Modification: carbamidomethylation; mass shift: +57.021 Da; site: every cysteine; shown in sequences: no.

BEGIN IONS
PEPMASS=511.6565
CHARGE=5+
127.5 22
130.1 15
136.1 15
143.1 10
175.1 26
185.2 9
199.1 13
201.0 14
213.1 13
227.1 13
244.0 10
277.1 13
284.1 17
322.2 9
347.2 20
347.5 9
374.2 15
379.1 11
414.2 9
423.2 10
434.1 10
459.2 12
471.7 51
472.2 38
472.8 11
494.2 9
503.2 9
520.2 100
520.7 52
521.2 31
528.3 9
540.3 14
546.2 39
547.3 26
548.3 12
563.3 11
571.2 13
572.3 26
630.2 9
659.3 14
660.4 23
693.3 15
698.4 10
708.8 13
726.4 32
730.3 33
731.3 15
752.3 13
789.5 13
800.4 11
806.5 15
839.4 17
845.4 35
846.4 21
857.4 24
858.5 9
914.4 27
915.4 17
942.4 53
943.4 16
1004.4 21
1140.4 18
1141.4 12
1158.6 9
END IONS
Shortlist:
  KHLGWEYPEFEVPPDALSHFR	confident
Matched intensity: 46%
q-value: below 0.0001
Ions assigned:
ion	m/z
imm(Y)	136.1
y1	175.1
y2	322.2
y7(2+) or y11(3+)	423.2
y3	459.2
y8(2+)	471.7
y9(2+)	520.2
y4-H2O	528.3
y4	546.2
y5	659.3
b11(2+)	708.8
y18(3+)	726.4
y6	730.3
y6+i	731.3
y7	845.4
y7+i	846.4
b7	914.4
b7+i	915.4
y8	942.4
y8+i	943.4
b9	1140.4
b9+i	1141.4

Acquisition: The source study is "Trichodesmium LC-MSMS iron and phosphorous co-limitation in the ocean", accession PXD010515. Taxonomy: Trichodesmium erythraeum IMS101. The sample: strain: IMS101. Proteins were proteolysed with trypsin. Acquisition instrument: Orbitrap Fusion. Fragment m/z values are accurate only to about 0.5.